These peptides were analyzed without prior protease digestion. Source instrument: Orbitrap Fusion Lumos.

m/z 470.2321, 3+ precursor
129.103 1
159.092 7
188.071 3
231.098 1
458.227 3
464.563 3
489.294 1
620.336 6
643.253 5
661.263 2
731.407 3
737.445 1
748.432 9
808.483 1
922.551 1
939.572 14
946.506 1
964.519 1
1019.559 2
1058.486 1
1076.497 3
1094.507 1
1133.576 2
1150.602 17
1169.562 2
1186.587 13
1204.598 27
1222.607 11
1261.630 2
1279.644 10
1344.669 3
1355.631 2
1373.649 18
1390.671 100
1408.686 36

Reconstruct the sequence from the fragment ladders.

Precursor m/z = 470.2321, charge = 3+, neutral mass = 1407.674 Da.

The y-ion series, read from the C-terminus, with a start of 19.018 (water plus a proton):
y(n) 489.294: +470.276 = a stretch of undetermined residues
y(n) 620.336: +131.042 = M
y(n) 748.432: +128.096 = K
y(n) 1019.559: +271.127 = possibly D + R (order not shown)
y(n) 1150.602: +131.043 = M
y(n) 1279.644: +129.042 = E
Going from the last y ion to the whole peptide (MH+): 129.04 = E

b series read N-terminus first; origin at a proton (1.007):
b(n) 661.263: +660.256 = a stretch of undetermined residues
b(n) 1076.497: +415.234 = a stretch of undetermined residues
b(n) 1204.598: +128.101 = K
The gap from the last b ion to the whole peptide (MH+, less water) is 186.07, which corresponds to W

From b 1076.497, y 489.294 and the neutral mass: 156.10 = R

Combined: EEM[271.127 Da]KMRKW. These steps give only the mass of each gap.

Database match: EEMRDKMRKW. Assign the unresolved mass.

Gap 271.127 -> RD (271.128)
Its calculated mass is 1407.675 Da, and the precursor gives 1407.674.

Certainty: very strong, 99%
Interpreted peaks: 159.092: W immonium | 231.098: a2 | 464.563: p-NH3^3 | 489.294: y3 | 620.336: y4 | 643.253: b5-H2O | 661.263: b5 | 731.407: y5-NH3 | 748.432: y5 | 1019.559: y7 | 1058.486: b8-H2O | 1076.497: b8 | 1133.576: y8-NH3 | 1150.602: y8 | 1186.587: b9-H2O | 1204.598: b9 | 1261.630: y9-H2O | 1279.644: y9 | 1408.686: p